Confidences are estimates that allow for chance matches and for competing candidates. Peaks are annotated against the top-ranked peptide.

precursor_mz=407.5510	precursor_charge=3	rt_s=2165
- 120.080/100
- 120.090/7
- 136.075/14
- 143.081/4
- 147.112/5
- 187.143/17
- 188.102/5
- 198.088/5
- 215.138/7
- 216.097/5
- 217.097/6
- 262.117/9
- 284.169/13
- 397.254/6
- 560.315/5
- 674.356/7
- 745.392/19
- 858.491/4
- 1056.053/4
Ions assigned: 120.080 [immonium F]; 136.075 [immonium Y]; 147.112 [y1]; 187.143 [int(TL-CO)]; 188.102 [int(NT-CO)]; 215.138 [int(TL)]; 216.097 [int(NT)]; 262.117 [b2]; 284.169 [y2]; 397.254 [y3]; 560.315 [y4]; 674.356 [y5]; 745.392 [y6]
Candidate peptides:
1. FNTLANYLHK [0.99]
Chemical formula: C57H85N15O15; Mass error: -3.1 ppm; Share of listed intensity explained: 87%; Protein's organism: Caenorhabditis elegans; Order not shown by the fragments: F1-N2, T3-L4

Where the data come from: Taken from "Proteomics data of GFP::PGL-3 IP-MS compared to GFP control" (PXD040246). Species sampled: Caenorhabditis elegans. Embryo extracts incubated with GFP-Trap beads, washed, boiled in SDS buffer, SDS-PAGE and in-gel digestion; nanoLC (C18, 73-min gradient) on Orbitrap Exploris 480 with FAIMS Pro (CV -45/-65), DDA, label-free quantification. Conditions of this sample: material: embryos; treatment: heat stress (26 °C); extract: GFP-Trap immunoprecipitation. Peptides were produced with trypsin as the protease. Instrument = Orbitrap Exploris 480; fragmentation = HCD.